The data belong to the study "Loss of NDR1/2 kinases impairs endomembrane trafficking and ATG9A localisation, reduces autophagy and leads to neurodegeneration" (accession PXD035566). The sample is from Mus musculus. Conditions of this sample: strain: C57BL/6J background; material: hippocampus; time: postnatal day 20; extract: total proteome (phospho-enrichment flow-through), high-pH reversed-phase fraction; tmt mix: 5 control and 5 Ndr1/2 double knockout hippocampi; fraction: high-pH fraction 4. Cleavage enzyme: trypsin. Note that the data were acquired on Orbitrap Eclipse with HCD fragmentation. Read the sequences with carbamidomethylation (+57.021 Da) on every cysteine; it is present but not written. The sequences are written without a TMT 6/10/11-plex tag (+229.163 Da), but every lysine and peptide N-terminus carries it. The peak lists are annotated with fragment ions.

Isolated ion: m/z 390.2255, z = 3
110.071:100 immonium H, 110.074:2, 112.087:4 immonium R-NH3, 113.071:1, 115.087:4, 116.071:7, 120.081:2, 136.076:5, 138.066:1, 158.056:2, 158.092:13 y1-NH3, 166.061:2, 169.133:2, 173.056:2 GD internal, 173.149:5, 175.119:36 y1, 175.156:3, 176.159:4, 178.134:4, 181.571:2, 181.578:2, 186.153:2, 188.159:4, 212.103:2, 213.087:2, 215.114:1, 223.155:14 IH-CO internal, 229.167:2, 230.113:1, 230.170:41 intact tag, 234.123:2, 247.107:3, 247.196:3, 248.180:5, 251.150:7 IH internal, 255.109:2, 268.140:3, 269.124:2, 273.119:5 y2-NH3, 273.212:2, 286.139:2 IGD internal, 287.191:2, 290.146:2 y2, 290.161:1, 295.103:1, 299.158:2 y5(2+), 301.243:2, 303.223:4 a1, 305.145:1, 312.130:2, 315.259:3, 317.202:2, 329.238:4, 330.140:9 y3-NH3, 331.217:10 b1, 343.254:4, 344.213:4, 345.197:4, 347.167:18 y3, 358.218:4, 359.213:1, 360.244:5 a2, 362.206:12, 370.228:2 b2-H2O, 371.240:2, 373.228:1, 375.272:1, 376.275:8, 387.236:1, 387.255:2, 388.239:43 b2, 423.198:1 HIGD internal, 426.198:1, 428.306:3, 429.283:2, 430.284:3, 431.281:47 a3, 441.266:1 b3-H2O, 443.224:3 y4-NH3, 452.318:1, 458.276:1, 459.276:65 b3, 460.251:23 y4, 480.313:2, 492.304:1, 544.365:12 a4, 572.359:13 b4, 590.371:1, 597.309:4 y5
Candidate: TGAIHIGDR (0.99)
Modifications: only the fixed ones | Share of listed intensity explained: 75% | Backbone bonds with an ion: 8 of 8 | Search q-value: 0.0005 | Source protein: Glutamate receptor-interacting protein 1 (Grip1, Q925T6) | Position in protein: 710-718 | Organism: Mus musculus | Precursor neutral mass: 1167.655 Da | Order not fixed by the main ion series: none